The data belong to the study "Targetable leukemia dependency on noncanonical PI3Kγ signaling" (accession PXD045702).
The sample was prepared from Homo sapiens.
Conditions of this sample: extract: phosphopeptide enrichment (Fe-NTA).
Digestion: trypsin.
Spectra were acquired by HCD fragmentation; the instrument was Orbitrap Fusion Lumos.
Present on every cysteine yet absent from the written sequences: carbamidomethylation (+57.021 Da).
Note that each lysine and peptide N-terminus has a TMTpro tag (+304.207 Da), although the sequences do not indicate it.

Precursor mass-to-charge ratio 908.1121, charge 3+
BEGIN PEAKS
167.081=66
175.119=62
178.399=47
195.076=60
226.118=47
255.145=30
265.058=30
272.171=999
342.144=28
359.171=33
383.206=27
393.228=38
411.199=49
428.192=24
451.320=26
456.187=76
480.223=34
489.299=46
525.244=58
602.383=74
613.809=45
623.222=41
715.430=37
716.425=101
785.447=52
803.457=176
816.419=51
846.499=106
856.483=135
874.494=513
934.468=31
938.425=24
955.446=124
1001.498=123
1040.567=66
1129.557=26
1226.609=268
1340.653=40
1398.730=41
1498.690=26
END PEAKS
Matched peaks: 175.119 is y1, 226.118 is int PQ, 255.145 is y2-NH3, 265.058 is int PS(+79.97), 272.171 is y2, 359.171 is int PFN, 411.199 is int PQGQ, 489.299 is b2, 602.383 is b3, 613.809 is y11++, 623.222 is int PS(+79.97)PFN, 716.425 is b4, 785.447 is b5-H2O, 803.457 is b5, 816.419 is y7, 846.499 is a6, 856.483 is b6-H2O, 874.494 is b6, 1001.498 is y9, 1040.567 is b8-H3PO4, 1129.557 is y10, 1226.609 is y11, 1340.653 is y12, 1398.730 is b11-H3PO4
Call: PSLNSAPS(+79.97)PFNPQGQSQITDPR (0.99)
Mods: phosphorylation on S8; Monoisotopic mass: 2721.3084 Da; Explained intensity: 81%; Bonds covered: 12 of 21; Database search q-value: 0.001; Observed mass: 2721.314 Da